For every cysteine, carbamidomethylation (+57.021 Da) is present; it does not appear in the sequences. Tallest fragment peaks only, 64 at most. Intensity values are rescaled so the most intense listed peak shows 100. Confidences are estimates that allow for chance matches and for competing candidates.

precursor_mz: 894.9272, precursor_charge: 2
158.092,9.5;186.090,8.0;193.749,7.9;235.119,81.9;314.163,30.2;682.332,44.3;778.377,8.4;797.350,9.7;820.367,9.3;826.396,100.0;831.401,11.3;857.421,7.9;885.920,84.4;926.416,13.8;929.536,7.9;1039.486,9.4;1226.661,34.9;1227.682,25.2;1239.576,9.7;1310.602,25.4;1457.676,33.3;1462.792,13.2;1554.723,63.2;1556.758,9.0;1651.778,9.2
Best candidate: HPPFAAEIEDGVMYGR (99%)
Matched intensity: 79%
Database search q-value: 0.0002
Source protein: Succinyl-diaminopimelate desuccinylase (dapE, Q576T3)
Species: Brucella abortus
Identified fragments: 158.09 [y1-NH3], 235.12 [b2], 314.16 [b3-H2O], 682.33 [y6], 797.35 [y7], 826.40 [y15++], 885.92 [precursor-H2O++], 926.42 [y8], 1039.49 [y9], 1239.58 [y11], 1310.60 [y12], 1457.68 [y13], 1554.72 [y14], 1651.78 [y15]

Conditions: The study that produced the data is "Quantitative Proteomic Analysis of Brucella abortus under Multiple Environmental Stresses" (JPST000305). organism=Brucella abortus. The sample: strain: 104-M; material: cells. The digesting enzyme was trypsin. For these measurements the instrument was Q Exactive.